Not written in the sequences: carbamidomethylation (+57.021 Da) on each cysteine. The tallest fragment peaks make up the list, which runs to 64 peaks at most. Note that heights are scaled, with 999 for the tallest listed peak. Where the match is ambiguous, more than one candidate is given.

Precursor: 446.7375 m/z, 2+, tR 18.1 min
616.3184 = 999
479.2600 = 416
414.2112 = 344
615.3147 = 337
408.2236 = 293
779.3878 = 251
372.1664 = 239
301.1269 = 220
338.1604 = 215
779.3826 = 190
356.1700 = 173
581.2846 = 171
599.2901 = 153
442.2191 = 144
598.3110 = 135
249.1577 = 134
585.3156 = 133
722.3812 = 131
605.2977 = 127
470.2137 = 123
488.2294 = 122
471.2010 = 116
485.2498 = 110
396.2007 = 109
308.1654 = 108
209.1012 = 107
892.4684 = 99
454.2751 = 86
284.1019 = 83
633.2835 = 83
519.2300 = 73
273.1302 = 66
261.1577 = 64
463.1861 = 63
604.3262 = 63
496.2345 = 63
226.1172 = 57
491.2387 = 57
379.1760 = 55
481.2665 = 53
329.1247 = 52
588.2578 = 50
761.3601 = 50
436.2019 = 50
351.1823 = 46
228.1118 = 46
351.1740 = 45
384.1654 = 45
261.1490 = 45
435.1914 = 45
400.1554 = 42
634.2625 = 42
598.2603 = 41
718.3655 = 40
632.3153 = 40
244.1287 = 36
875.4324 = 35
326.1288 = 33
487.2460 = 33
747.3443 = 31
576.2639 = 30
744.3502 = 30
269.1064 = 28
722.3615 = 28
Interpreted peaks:
* 261.16 = y2
* 408.22 = y3
* 479.26 = y4
* 616.32 = y5
* 779.38 = y6
* 414.21 = b3
* 485.25 = b4
* 632.32 = b5
* 244.13 = y2-NH3
* 599.29 = y5-NH3
* 396.20 = b3-H2O
* 249.16 = a2
* 604.33 = a5
* 892.47 = precursor
* 356.17 = internal HAF
* 372.17 = internal YHA
* 470.21 = internal HAFN
* 519.23 = internal YHAF
Candidate sequences: {"LYHAFNK": 0.99}
PTMs: none | Formula: C43H61N11O10 | Error: +0.2 ppm | Intensity explained: 49% | Backbone bonds with an ion: 5 of 6

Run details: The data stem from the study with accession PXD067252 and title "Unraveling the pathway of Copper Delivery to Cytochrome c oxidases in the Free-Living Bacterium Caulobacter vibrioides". Sample origin: Caulobacter vibrioides NA1000. Sample conditions: strain: NA1000; material: whole cells. The peptides come from proteins digested with trypsin. What were the spectra measured on? timsTOF Pro.